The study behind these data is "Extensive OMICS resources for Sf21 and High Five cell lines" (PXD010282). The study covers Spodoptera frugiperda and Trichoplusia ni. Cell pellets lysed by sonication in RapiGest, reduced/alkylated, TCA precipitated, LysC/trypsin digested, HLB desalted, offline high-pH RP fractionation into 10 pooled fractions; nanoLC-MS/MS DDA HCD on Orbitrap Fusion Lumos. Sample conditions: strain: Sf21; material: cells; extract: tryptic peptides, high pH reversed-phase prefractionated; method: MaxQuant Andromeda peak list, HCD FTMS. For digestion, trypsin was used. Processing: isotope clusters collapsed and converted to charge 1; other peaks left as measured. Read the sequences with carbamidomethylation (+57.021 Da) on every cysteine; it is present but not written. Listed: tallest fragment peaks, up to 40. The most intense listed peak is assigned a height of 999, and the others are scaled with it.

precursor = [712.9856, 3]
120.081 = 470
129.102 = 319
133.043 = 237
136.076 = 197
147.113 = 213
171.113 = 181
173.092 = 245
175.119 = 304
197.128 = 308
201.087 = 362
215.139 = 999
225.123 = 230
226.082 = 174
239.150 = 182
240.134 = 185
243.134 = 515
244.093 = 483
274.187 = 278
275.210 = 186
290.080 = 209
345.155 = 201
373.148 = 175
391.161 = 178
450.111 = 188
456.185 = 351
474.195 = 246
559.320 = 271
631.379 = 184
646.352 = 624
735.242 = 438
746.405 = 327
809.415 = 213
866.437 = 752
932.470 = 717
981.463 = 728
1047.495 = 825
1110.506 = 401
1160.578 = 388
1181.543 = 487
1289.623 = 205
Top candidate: IGDCCELEIDGEDEVQKK
Probability correct: 99%
Other possibilities: none close
PTMs: only the fixed ones
Error: -0.1 ppm
Explained intensity: 31%
Observed mass: 2135.935 Da
Annotation: 129.102 -> y1-18 | 133.043 -> C(cam) immonium | 147.113 -> y1 | 171.113 -> b2 | 275.210 -> y2 | 450.111 -> int. CCE | 631.379 -> y5 | 735.242 -> b6 | 746.405 -> y6 | 932.470 -> y8 | 1047.495 -> y9 | 1160.578 -> y10 | 1289.623 -> y11